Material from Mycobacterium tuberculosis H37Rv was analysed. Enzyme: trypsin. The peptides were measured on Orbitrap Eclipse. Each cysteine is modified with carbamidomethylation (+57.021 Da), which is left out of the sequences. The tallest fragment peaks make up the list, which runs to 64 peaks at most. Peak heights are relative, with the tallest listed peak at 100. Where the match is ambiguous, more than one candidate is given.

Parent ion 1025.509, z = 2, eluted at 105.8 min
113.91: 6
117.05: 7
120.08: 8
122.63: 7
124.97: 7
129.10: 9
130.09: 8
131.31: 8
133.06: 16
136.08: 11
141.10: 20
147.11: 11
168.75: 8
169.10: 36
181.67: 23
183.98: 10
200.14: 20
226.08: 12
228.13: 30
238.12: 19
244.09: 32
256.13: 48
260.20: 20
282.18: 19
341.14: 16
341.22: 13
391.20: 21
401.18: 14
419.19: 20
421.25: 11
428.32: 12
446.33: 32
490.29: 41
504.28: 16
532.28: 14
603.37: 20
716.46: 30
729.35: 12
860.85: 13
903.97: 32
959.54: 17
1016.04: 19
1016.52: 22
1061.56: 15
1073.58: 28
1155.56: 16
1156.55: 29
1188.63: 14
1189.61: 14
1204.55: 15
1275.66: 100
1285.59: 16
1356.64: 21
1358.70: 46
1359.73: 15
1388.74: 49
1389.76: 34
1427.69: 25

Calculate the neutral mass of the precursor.
2049.003 Da, calculated as (m/z − 1.00728) × 2.

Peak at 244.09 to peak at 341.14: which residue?
Spacing 97.05 -> proline (P), residue mass 97.05.

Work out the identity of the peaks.
y_1-H2O: 129.10
y_1-NH3: 130.09
imm Y: 136.08
y_1: 147.11
b_2-H2O: 226.08
int. PAS-H2O: 238.12
b_2: 244.09
int. PAS: 256.13
y_2: 260.20
b_3: 341.14
int. PASY: 419.19
y_4: 490.29
y_5: 603.37
y_6: 716.46
y_16(2+): 903.97
y_8: 959.54
precursor-H2O(2+): 1016.52
y_10: 1188.63
y_11: 1275.66
y_12: 1388.74

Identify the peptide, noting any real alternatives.
NEPASYLSDNGWLLTEIK [0.99]

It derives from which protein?
Putative S-adenosyl-L-methionine-dependent methyltransferase Rv0726c (Rv0726c, P9WFI7), residues 265 to 282.

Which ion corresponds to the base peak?
For m/z 1275.66, the assignment is y_11: the last 11 residues (SDNGWLLTEIK), charge 1+.